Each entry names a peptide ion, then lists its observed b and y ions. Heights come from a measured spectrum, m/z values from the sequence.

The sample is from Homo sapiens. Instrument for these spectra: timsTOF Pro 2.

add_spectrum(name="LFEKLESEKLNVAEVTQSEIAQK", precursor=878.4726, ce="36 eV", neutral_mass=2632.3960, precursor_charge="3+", mz_array=[275.171, 346.208, 402.217, 452.740, 459.293, 518.297, 552.800, 588.335, 602.314, 609.342, 631.381, 666.364, 675.367, 715.898, 751.417, 760.424, 803.426, 815.938, 829.460, 865.472, 904.473, 915.996, 937.497, 976.499, 980.025, 1002.018, 1003.542, 1058.560, 1104.594, 1122.608, 1132.584, 1144.605, 1187.129, 1203.622, 1217.678, 1260.663, 1302.690, 1416.733, 1529.817], intensity_array=[38, 8, 53, 55, 47, 33, 51, 44, 44, 48, 17, 34, 21, 30, 19, 100, 9, 22, 43, 59, 33, 19, 47, 26, 54, 47, 46, 20, 18, 18, 20, 20, 68, 8, 47, 9, 50, 24, 33], ann=["y2+", "y3+", "y7++", "y8++", "y4+", "b4+", "b9++", "y5+", "y11++", "b10++", "b5+", "b11++", "y6+", "b12++", "b13++", "b6+", "y7+", "b14++", "y15++", "b15++", "y8+", "b16++", "y17++", "b8+", "b17++", "y18++", "y9+", "y19++", "b9+", "y20++", "y10+", "b20++", "y21++", "y11+", "b10+", "y22++", "y12+", "y13+", "y14+"])

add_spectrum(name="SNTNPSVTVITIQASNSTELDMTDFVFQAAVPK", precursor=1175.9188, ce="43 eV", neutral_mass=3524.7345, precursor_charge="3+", mz_array=[244.166, 343.234, 414.271, 417.173, 485.308, 601.258, 613.367, 677.347, 700.326, 760.435, 801.374, 900.442, 949.964, 1006.572, 1013.526, 1050.501, 1086.020, 1114.574, 1121.599, 1150.049, 1222.647, 1257.115, 1353.687, 1355.717, 1468.714, 1555.292, 1581.798], intensity_array=[54, 49, 52, 45, 100, 58, 46, 31, 9, 47, 10, 23, 26, 37, 59, 39, 23, 36, 60, 25, 40, 43, 60, 20, 46, 26, 10], ann=["y2+", "y3+", "y4+", "b4+", "y5+", "b6+", "y6+", "y12++", "b7+", "y7+", "b8+", "b9+", "y17++", "y9+", "b10+", "y19++", "y20++", "b11+", "y10+", "y21++", "y11+", "y23++", "y12+", "b13+", "y13+", "y29++", "y14+"])

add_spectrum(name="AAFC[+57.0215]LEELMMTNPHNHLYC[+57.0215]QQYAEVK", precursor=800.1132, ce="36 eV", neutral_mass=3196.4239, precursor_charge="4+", mz_array=[446.261, 450.181, 609.324, 692.307, 823.362, 865.441, 893.920, 934.434, 950.942, 1001.465, 1065.474, 1066.986, 1132.506, 1188.535, 1189.048, 1231.031, 1253.569, 1301.620, 1318.091, 1376.592, 1438.678, 1552.721], intensity_array=[85, 29, 27, 76, 33, 31, 100, 36, 54, 78, 41, 41, 74, 26, 58, 56, 63, 65, 49, 33, 15, 63], ann=["y4+", "b4+", "y5+", "b6+", "b14++", "y7+", "y14++", "b8+", "y15++", "y16++", "b9+", "y17++", "y18++", "y9+", "y19++", "b20++", "y20++", "y10+", "y21++", "b22++", "y11+", "y12+"])

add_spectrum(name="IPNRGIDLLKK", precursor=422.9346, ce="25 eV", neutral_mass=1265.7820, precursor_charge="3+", mz_array=[383.714, 471.808, 481.288, 501.376, 528.830, 538.310, 577.356, 766.421, 879.505], intensity_array=[24, 56, 10, 26, 28, 10, 100, 29, 53], ann=["b7++", "y8++", "b4+", "y4+", "y9++", "b5+", "y10++", "b7+", "b8+"])

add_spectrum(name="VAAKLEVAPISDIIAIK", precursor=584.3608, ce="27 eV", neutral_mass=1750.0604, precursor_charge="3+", mz_array=[356.224, 440.269, 485.303, 557.402, 612.372, 672.429, 711.440, 759.461, 782.477, 826.503, 872.545, 969.598, 992.614, 1040.635], intensity_array=[100, 25, 52, 46, 32, 54, 15, 40, 22, 48, 51, 49, 11, 29], ann=["b7++", "b9++", "y9++", "y5+", "b6+", "y6+", "b7+", "y7+", "b8+", "y16++", "y8+", "y9+", "b10+", "y10+"])

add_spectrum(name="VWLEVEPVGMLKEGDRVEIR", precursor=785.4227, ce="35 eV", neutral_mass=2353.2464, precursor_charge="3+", mz_array=[286.155, 288.203, 336.711, 399.239, 528.282, 607.846, 627.350, 672.415, 691.381, 701.877, 756.393, 799.938, 844.464, 864.459, 913.993, 969.511, 978.515, 1034.033, 1035.057, 1128.096, 1501.816], intensity_array=[80, 35, 59, 52, 31, 10, 36, 32, 45, 47, 8, 37, 9, 67, 80, 20, 100, 20, 98, 52, 9], ann=["b2+", "y2+", "y5++", "b3+", "b4+", "y10++", "b5+", "y5+", "b12++", "y12++", "b6+", "y14++", "y7+", "y15++", "y16++", "b17++", "y17++", "b18++", "y18++", "y19++", "y13+"])

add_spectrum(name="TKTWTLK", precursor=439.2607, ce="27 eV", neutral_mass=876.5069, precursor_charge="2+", mz_array=[331.198, 361.245, 547.324, 618.325, 648.372, 731.409], intensity_array=[20, 20, 97, 48, 100, 41], ann=["b3+", "y3+", "y4+", "b5+", "y5+", "b6+"])

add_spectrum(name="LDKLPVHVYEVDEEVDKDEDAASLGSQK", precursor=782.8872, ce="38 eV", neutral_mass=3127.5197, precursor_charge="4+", mz_array=[357.213, 362.203, 402.242, 419.225, 451.777, 470.297, 532.309, 533.308, 597.830, 619.341, 624.807, 647.364, 666.419, 682.320, 690.378, 704.877, 761.415, 796.376, 803.477, 860.897, 876.442, 902.546, 967.945, 1005.485, 1032.466, 1065.609, 1113.998, 1120.512, 1163.532, 1184.563, 1194.652, 1281.596, 1330.122, 1363.634], intensity_array=[90, 76, 100, 71, 70, 40, 74, 65, 12, 92, 63, 27, 66, 60, 69, 27, 29, 62, 38, 71, 26, 26, 66, 51, 47, 49, 11, 61, 13, 12, 64, 84, 11, 12], ann=["b3+", "y3+", "b7++", "y4+", "b8++", "b4+", "y5+", "b9++", "b10++", "y6+", "y12++", "b11++", "b6+", "y13++", "y7+", "b12++", "y8+", "y15++", "b7+", "y16++", "y9+", "b8+", "y18++", "y10+", "y19++", "b9+", "y20++", "y11+", "y21++", "b20++", "b10+", "y23++", "y24++", "y13+"])

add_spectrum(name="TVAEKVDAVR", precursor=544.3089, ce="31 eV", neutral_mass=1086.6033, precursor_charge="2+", mz_array=[274.187, 345.224, 460.251, 529.298, 559.320, 687.415, 816.457, 887.495], intensity_array=[41, 31, 49, 32, 100, 64, 65, 81], ann=["y2+", "y3+", "y4+", "b5+", "y5+", "y6+", "y7+", "y8+"])

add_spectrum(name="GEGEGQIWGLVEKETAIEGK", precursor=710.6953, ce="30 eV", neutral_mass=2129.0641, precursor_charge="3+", mz_array=[244.093, 333.177, 373.135, 374.198, 430.157, 438.245, 446.261, 502.767, 517.298, 552.301, 558.215, 608.843, 618.346, 637.354, 671.299, 692.349, 730.393, 747.388, 786.935, 807.394, 850.965, 857.379, 875.483, 879.475, 899.455, 914.400, 943.997, 963.976, 972.507, 1004.526, 1027.484, 1103.594, 1126.553, 1273.700, 1459.779], intensity_array=[18, 22, 45, 31, 13, 30, 9, 14, 21, 31, 8, 4, 22, 100, 18, 33, 77, 21, 71, 18, 27, 4, 4, 92, 9, 18, 4, 9, 65, 9, 4, 4, 24, 19, 9], ann=["b3+", "y3+", "b4+", "y7++", "b5+", "y8++", "y4+", "y9++", "y5+", "y10++", "b6+", "y11++", "y6+", "y12++", "b7+", "b13++", "y13++", "y7+", "y14++", "b15++", "y15++", "b8+", "y8+", "y16++", "b17++", "b9+", "y17++", "b18++", "y18++", "y9+", "b10+", "y10+", "b11+", "y12+", "y13+"])

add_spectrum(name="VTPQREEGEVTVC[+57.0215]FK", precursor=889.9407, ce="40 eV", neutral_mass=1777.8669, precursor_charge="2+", mz_array=[294.181, 454.212, 553.280, 654.328, 840.421, 1068.503, 1125.553, 1325.670, 1485.700], intensity_array=[28, 28, 78, 64, 100, 94, 67, 36, 28], ann=["y2+", "y3+", "y4+", "y5+", "b7+", "y9+", "b10+", "b12+", "b13+"])

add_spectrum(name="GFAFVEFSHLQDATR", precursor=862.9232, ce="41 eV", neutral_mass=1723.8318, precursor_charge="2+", mz_array=[205.097, 276.134, 347.204, 423.203, 462.231, 522.271, 590.289, 651.314, 703.373, 798.382, 840.432, 885.414, 927.464, 1074.533, 1135.557, 1203.575, 1263.616, 1302.644, 1449.680, 1449.712, 1520.749], intensity_array=[81, 53, 100, 22, 56, 74, 66, 50, 61, 50, 47, 10, 25, 50, 10, 62, 44, 54, 50, 24, 25], ann=["b2+", "b3+", "y3+", "b4+", "y4+", "b5+", "y5+", "b6+", "y6+", "b7+", "y7+", "b8+", "y8+", "y9+", "b10+", "y10+", "b11+", "y11+", "b13+", "y12+", "y13+"])

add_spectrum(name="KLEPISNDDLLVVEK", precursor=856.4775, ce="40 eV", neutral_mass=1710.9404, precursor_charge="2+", mz_array=[276.155, 371.229, 375.224, 468.282, 474.292, 581.366, 587.376, 668.398, 815.487, 897.468, 930.514, 1012.495, 1044.557, 1125.579, 1131.589, 1238.663, 1337.731, 1341.726, 1436.800, 1565.842, 1583.853], intensity_array=[38, 48, 100, 22, 30, 35, 49, 7, 29, 29, 24, 17, 17, 22, 15, 43, 26, 41, 63, 25, 20], ann=["y2+", "b3+", "y3+", "b4+", "y4+", "b5+", "y5+", "b6+", "y7+", "b8+", "y8+", "b9+", "y9+", "b10+", "y10+", "b11+", "b12+", "y12+", "b13+", "b14+", "y14+"])